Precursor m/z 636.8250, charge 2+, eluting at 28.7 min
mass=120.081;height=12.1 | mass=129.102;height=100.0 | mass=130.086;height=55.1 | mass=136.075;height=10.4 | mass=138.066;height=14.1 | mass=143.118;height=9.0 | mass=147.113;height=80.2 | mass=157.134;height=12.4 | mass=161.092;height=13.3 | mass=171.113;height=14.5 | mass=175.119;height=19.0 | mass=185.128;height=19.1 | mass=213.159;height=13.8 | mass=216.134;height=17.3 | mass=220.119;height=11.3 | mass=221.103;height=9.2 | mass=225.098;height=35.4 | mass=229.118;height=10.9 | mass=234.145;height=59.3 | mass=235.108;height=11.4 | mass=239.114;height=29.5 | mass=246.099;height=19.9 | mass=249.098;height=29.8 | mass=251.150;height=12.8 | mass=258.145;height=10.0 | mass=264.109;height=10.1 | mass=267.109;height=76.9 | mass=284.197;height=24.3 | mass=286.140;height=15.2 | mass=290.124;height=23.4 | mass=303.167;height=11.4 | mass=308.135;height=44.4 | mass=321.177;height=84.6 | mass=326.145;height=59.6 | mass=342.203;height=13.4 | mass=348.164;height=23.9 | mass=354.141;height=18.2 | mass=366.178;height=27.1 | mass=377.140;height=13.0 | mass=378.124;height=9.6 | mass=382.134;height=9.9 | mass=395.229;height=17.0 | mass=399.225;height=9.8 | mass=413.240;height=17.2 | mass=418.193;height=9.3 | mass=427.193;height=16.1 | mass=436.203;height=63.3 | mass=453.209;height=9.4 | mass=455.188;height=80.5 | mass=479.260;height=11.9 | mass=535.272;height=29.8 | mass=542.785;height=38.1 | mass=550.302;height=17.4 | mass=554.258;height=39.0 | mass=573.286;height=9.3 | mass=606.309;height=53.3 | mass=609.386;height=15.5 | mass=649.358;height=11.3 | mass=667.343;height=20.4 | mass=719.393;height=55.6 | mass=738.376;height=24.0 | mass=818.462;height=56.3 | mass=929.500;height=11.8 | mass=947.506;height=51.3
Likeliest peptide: TSHEVLAVDSSK [confident, 99%]
Mods: none | Calculated mass: 1271.6357 Da | Error: -0.2 ppm | Matched intensity: 85% | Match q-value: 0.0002 | Source protein: Coenzyme A disulfide reductase, putative (TDE_0153, Q73RD6) | Protein positions: 78-89 | Stretches of unproven order: T1-S2
Annotation:
  129.102 y1-18
  130.086 y1-17
  143.118 int. AV-28
  147.113 y1
  157.134 int. LA-28
  161.092 a2
  171.113 int. AV
  185.128 int. LA
  213.159 int. VL
  216.134 y2-18
  225.098 int. SH
  229.118 int. EV
  234.145 y2
  239.114 int. HE-28
  249.098 int. HE-18
  267.109 int. HE
  284.197 int. VLA
  286.140 int. AVD
  303.167 y3-18
  308.135 b3-18
  321.177 y3
  326.145 b3
  342.203 int. EVL
  348.164 int. HEV-18
  354.141 int. SHE
  366.178 int. HEV
  399.225 int. LAVD
  413.240 int. EVLA
  418.193 y4-18
  427.193 a4
  436.203 y4
  453.209 int. SHEV
  455.188 b4
  479.260 int. HEVL
  535.272 y5
  542.785 y10^2
  554.258 b5
  606.309 y6
  667.343 b6
  719.393 y7
  738.376 b7
  818.462 y8
  929.500 y9-18
  947.506 y9

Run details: The origin of the sample is Treponema denticola ATCC 35405. The sample: strain: ATCC 35405. Enzyme used for proteolysis: trypsin. Data acquired on Q Exactive.